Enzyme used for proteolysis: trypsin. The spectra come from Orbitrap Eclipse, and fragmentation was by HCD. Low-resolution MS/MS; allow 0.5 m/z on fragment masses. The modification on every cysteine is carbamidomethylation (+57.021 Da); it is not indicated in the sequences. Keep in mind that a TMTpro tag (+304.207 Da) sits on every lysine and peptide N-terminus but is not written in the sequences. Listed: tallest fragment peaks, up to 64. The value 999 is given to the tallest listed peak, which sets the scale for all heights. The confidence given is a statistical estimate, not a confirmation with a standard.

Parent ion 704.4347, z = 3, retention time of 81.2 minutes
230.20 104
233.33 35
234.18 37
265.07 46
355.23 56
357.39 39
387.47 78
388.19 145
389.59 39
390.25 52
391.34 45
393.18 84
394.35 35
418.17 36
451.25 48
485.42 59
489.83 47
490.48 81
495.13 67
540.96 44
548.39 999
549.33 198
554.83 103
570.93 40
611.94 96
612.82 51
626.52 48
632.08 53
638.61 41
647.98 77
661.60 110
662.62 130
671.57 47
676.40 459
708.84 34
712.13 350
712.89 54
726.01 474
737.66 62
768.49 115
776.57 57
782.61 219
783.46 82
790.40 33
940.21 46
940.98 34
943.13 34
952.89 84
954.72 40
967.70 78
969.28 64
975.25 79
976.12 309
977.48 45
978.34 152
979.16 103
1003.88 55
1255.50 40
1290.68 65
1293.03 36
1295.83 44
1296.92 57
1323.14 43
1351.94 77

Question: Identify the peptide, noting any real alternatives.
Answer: KLEENEVIPK
Certainty: confident, 99%

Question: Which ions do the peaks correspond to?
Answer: y1 at 451.25, y2 at 548.39, y3 at 661.60, b1 at 737.66, b3^2 at 490.48, b4^2 at 554.83, b5^2 at 611.94, b6 at 1351.94, b6^2 at 676.40, b7^2 at 726.01, b8^2 at 782.61, y2 M+1 at 549.33

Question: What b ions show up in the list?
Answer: b1, b3, b4, b5, b6, b7 and b8.

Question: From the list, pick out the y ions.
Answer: y1, y2 and y3.

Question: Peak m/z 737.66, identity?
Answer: m/z: 737.66 | Ion: b1 | Description: the first residue (K), charge 1+

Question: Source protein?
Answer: Syndecan-4 (SDC4, P31431), residues 105 to 114.